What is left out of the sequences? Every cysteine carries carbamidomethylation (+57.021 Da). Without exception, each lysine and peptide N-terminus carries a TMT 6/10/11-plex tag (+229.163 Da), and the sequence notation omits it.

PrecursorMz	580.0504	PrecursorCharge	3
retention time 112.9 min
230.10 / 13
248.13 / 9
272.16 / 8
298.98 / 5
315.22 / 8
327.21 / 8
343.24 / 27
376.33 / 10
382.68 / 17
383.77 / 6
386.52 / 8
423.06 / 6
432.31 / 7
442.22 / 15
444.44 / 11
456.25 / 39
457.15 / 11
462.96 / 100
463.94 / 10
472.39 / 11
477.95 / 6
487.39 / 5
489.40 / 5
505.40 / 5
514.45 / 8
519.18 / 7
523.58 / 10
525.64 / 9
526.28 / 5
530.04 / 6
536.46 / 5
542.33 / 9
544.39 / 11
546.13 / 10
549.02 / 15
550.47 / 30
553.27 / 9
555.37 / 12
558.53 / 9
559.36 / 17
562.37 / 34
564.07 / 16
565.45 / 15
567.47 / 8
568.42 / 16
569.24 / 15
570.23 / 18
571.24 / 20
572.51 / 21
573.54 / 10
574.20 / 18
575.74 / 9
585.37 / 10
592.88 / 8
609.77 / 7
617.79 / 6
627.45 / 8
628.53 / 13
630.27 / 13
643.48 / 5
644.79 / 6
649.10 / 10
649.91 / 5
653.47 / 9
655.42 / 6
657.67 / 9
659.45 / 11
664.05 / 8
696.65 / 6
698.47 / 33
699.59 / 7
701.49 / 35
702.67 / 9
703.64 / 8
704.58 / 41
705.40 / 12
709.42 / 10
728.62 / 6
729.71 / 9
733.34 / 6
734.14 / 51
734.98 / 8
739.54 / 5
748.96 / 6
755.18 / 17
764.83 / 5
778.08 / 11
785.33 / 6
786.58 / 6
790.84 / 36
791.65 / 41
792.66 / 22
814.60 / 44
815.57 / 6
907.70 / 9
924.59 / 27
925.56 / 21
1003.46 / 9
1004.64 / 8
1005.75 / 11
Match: LVTTGIPVVKPR [almost certain, 99%]
Formula: C75[13C]8H146N18[15N]2O19; Theoretical neutral mass: 1737.1282 Da; Precursor mass error: +0.7 ppm; Intensity explained: 33%; Bonds covered: 8 of 11; Observed mass: 1737.129 Da; Stretches of unproven order: T3-G5, P11-R12
Peak annotations: y2 272.16 | y4 728.62 | y6 924.59 | y6(2+) 462.96 | y10(2+) 649.10 | y11(2+) 698.47 | b1 343.24 | b2 442.22 | b5 701.49 | b6 814.60 | b7(2+) 456.25 | b9(2+) 555.37 | b10(2+) 734.14 | prec-18(3+) 574.20 | b5 13C 702.67 | b6 13C 815.57 | y6 13C 925.56

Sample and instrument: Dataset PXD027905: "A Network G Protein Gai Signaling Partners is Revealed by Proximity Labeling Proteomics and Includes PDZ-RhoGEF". Sampled organism(s): Homo sapiens. The digestion used trypsin. Peptides were fragmented with CID and the spectra were recorded on Orbitrap Fusion. MS2 resolution: low (0.5 m/z tolerance).